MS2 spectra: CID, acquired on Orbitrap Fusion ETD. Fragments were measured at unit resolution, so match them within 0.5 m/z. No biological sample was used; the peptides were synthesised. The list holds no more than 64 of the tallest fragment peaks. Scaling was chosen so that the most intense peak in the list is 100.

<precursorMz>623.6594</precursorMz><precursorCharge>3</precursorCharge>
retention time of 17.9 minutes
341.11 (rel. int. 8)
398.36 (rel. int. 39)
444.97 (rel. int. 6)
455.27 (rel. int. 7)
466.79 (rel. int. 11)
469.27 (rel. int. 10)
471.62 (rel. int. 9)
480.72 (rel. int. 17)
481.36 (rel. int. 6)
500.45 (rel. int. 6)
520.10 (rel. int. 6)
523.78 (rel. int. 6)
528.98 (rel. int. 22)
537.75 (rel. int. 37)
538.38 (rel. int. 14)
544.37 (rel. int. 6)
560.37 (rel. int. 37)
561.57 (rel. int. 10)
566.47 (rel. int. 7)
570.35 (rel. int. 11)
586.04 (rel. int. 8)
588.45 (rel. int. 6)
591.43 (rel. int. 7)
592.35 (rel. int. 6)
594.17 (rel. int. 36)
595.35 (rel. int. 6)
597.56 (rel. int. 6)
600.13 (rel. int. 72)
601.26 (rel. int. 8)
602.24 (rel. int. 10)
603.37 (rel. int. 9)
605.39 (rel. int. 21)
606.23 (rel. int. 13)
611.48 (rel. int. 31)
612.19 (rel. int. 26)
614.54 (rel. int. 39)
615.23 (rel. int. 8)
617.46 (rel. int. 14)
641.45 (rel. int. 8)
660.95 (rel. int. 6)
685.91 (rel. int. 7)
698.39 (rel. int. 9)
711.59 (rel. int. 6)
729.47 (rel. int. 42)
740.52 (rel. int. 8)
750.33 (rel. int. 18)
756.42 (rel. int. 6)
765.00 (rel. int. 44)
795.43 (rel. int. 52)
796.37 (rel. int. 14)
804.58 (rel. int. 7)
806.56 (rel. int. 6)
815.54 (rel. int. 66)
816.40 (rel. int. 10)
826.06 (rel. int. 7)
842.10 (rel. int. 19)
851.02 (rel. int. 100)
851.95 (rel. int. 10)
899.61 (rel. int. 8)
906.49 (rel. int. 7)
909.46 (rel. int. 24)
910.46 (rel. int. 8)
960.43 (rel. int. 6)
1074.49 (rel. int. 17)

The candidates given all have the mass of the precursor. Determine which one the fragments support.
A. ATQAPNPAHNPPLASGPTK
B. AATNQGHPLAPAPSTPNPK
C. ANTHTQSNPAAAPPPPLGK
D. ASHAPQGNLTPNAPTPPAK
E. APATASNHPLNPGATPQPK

APATASNHPLNPGATPQPK, labeled E. Matches among the b and y ions: 5 for A, 7 for B, 3 for C, 9 for D and 23 for E.

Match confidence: almost certain, 99%
Ions assigned: b4 (341.11); y8++ (398.36); y9++ (455.27); y4 (469.27); b10++ (480.72); b11-H2O++ (528.98); b11++ (537.75); y11++ (560.37); y5 (570.35); y18+++ (600.13); b13++ (614.54); y13++ (685.91); y7 (698.39); y14++ (729.47); b8 (750.33); y15++ (765.00); y8 (795.43); y8 iso1 (796.37); y16++ (815.54); y17-H2O++ (842.10); y17++ (851.02); y18++ (899.61); y9 (909.46); y9 iso1 (910.46); b10 (960.43); b11 (1074.49)